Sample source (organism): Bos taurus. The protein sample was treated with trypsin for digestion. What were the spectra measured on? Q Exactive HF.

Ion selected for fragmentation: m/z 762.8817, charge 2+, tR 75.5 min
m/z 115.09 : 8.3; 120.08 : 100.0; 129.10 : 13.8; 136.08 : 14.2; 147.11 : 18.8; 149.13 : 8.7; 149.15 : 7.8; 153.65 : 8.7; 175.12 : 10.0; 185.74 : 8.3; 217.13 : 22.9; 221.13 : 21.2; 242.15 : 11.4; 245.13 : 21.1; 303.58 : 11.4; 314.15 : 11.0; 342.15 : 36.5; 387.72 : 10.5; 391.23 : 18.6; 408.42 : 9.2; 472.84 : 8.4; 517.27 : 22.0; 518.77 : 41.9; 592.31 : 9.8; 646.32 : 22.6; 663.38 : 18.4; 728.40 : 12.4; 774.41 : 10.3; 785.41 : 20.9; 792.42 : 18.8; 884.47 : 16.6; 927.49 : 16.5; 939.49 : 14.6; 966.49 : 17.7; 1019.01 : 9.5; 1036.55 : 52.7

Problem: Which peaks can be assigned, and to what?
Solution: [(147.11, "y1 +K"), (391.23, "y3 +PF"), (663.38, "y6 +SGK"), (792.42, "y7 +E"), (939.49, "y8 +F"), (1036.55, "y9 +P"), (518.77, "y9++"), (592.31, "y10++ +F"), (342.15, "b3 +(pyro)-QMV"), (129.10, "y1-H2O"), (774.41, "y7-H2O"), (387.72, "y7-H2O++"), (314.15, "a3"), (217.13, "int. FP-CO"), (245.13, "int. FP"), (646.32, "int. PFESGK"), (120.08, "immonium F")]

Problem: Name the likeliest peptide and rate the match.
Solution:
  (pyro)-QMVFPFESGKPFK	almost certain

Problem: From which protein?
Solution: Galectin (LGALS3, A6QLZ0), residues 202 to 214.

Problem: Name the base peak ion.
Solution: That peak, m/z 120.08, is immonium F: the immonium ion of phenylalanine.

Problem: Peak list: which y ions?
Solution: y1, y3, y6, y7, y8, y9 and y10.